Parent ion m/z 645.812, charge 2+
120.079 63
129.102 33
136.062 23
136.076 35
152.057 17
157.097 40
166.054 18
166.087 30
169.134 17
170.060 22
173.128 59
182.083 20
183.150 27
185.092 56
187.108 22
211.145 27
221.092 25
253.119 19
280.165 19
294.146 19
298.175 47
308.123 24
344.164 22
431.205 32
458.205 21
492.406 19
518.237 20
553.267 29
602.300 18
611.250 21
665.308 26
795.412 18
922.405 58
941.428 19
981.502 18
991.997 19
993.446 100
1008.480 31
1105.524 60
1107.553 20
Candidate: SPLAEQFSHQF
ID confidence: 99%
Modifications: none | Share of listed intensity explained: 48% | Cleavages seen: 9 of 10 | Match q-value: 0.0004 | From protein: GATOR1 complex protein NPRL3 (NPRL3, Q12980) | Position in protein: 346-356 | Species: Homo sapiens | Order taken from the database: E5-Q6
Matched peaks: 993.446 is y(8), 120.079 is imm(F), 922.405 is y(7), 185.092 is b(2), 298.175 is b(3), 157.097 is a(2), 431.205 is y(3), 166.087 is y(1), 211.145 is internal-PL, 183.150 is internal-PL-28, 665.308 is y(5), 518.237 is y(4), 294.146 is y(2), 280.165 is b(3)-18, 602.300 is y(10)(2+)

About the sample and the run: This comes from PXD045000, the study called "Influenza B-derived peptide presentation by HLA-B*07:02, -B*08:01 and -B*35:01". Species: Homo sapiens. Sample preparation did not include digestion with a protease. Acquisition instrument: Q Exactive.